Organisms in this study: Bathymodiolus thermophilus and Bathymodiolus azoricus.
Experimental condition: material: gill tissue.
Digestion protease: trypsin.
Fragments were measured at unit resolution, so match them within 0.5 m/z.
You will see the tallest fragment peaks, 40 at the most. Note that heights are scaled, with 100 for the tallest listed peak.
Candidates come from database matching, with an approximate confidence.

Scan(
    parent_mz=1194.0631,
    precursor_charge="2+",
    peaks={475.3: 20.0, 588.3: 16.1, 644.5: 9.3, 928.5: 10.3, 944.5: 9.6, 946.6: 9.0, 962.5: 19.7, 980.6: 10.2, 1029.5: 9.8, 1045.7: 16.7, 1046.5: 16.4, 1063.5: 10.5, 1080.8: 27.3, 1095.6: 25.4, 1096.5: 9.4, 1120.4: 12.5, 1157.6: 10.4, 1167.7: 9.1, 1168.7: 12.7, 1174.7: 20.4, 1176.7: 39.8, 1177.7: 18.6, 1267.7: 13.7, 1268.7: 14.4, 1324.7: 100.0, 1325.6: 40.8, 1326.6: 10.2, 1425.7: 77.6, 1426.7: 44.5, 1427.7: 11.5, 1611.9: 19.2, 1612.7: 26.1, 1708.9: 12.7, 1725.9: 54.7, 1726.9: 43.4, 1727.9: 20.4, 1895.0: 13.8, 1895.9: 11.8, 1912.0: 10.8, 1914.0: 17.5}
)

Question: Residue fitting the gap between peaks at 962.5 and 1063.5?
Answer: Delta = 101.0; match: threonine (T) (residue mass 101.0).

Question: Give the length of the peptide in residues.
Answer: A total of 22 residues.

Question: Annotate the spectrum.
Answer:
475.3,y5
588.3,y6
980.6,y9
1095.6,y10
1267.7,y12
1324.7,y13
1425.7,y14
1611.9,y15
1725.9,y16
1912.0,y18
1080.8,y20^2
962.5,b8
1063.5,b9
644.5,b6-H2O
944.5,b8-H2O
1045.7,b9-H2O
1895.0,b17-H2O or y18-NH3
1096.5,y10 M+1
1325.6,y13 M+1
1426.7,y14 M+1
1726.9,y16 M+1

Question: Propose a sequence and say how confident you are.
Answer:
1. NLFTSVNWTGATDDNYIGAAEK, confident

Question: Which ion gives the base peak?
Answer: The peak at m/z 1324.7 belongs to y13, i.e. the last 13 residues (GATDDNYIGAAEK), charge 1+.